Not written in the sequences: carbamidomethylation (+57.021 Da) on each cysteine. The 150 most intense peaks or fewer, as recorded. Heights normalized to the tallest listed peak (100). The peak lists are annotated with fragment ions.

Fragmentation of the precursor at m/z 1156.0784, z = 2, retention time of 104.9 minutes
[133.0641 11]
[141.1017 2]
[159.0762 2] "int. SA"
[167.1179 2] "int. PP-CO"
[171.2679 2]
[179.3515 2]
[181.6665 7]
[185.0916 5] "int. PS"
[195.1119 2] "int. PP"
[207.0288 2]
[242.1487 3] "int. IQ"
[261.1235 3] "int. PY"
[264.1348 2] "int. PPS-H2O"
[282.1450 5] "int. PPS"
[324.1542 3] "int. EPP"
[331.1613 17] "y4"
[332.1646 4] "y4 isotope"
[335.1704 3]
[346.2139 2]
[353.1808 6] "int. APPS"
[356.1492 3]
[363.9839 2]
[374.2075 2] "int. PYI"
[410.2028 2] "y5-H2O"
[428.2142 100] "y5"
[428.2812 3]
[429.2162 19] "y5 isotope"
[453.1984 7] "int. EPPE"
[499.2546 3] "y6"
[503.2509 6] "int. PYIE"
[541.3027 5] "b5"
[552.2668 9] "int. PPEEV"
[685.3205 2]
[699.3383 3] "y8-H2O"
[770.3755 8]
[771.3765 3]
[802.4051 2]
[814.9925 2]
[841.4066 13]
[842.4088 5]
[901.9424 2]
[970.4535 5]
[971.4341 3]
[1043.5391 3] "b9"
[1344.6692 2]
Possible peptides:
  EVIQAPYIEPPEEVFAAPPSAG	0.60
  another sequence or form	0.40
Precursor neutral mass: 2310.142 Da

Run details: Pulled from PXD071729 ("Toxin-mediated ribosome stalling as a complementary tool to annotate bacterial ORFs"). The biological material was derived from Mycobacterium tuberculosis H37Rv. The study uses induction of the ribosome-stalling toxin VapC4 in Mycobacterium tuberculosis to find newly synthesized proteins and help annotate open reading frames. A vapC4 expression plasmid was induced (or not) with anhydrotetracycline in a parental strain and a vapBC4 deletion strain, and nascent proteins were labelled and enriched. For digestion, trypsin was used. Data were collected on Orbitrap Eclipse.